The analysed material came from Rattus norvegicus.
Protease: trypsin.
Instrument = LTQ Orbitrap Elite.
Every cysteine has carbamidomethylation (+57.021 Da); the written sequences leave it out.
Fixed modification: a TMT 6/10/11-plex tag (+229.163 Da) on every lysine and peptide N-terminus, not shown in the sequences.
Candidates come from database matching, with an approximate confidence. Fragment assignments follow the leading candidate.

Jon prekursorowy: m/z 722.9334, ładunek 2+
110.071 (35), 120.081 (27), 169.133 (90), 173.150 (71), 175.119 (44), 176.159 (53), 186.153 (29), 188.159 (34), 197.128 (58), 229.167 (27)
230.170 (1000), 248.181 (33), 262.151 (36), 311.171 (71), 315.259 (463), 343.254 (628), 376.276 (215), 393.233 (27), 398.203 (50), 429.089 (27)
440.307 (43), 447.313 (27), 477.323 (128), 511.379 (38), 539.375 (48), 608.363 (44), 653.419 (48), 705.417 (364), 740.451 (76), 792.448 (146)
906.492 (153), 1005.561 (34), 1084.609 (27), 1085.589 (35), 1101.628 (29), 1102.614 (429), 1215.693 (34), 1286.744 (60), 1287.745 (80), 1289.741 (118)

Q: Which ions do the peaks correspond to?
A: 169.133: int. PV-CO, 197.128: int. PV, 230.170: tag ion, 311.171: int. PVN, 315.259: a1, 343.254: b1, 376.276: y1, 398.203: int. PVNS, 440.307: b2, 477.323: y2, 511.379: a3, 539.375: b3, 608.363: y3, 653.419: b4, 705.417: y4, 740.451: b5, 792.448: y5, 906.492: y6, 1005.561: y7, 1084.609: y8-H2O, 1085.589: y8-NH3, 1102.614: y8

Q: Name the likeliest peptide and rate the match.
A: LPVNSPMTK
Probability correct: 0.99

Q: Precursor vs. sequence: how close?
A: The calculated m/z comes out at 722.9335, for an error of -0.2 ppm.

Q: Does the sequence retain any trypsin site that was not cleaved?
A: None.

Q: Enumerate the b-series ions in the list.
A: b1, b2, b3, b4 and b5.